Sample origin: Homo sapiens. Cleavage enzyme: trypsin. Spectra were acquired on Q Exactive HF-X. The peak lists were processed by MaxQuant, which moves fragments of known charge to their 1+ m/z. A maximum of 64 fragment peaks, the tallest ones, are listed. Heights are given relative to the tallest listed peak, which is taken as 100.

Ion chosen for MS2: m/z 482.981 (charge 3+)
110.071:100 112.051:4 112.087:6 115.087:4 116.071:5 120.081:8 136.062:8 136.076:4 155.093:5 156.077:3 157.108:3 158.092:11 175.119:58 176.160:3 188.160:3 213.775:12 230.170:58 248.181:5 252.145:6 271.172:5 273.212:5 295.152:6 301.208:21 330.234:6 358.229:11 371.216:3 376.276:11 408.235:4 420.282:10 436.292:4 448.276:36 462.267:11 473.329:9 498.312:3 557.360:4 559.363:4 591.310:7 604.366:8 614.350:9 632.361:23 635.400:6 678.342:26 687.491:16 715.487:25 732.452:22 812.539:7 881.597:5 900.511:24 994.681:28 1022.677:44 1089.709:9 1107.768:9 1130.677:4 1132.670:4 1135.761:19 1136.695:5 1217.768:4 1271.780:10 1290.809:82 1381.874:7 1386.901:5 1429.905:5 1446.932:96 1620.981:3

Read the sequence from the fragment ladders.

The precursor ion at m/z 482.981 carries charge 3+, so its neutral mass is 1445.921 Da.

y ladder from the C-terminus, baseline water + proton = 19.018:
y1 175.119: +156.101 = R
y? 635.400: +460.281 = a stretch that the mass alone does not identify
y? 732.452: +97.052 = P
y? 1089.709: +357.257 = K(+229.16)
Going from the last y ion to the whole peptide (MH+): 357.22 = Q with the terminal +229.16

b ladder from the N-terminus, baseline proton = 1.007:
b1 358.229: +357.222 = Q with the terminal +229.16
b2 715.487: +357.258 = K(+229.16)
b3 812.539: +97.052 = P
b5 1022.677: +210.138 = a gap that could be L/I + P
b6 1135.761: +113.084 = L/I
From: last b ion; to: whole peptide (MH+ - H2O); difference: 293.16 = a gap that could be H + R

Joining the ladders at b 1135.761 and y 175.119: 137.06 = H

Combined: (tmt)-QK(tmt)P{210.138}LHR. These steps give only the mass of each gap. L stands for leucine or isoleucine, which have the same mass.

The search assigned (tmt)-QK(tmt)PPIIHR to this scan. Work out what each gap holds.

The gap of 210.138 is PI, calculated 210.137.
The peptide's calculated mass is 1445.924 Da.

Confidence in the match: almost certain
Identified fragments: imm. H = 110.071; imm. R-NH3 = 112.087; y1-H2O = 157.108; y1-NH3 = 158.092; y1 = 175.119; tag ion = 230.170; y2-NH3 = 295.152; a1 = 330.234; b1 = 358.229; y3-NH3 = 408.235; y5 = 635.400; a2 = 687.491; b2 = 715.487; y6 = 732.452; b3 = 812.539; a5 = 994.681; b5 = 1022.677; y7 = 1089.709; a6 = 1107.768; b6 = 1135.761; p = 1446.932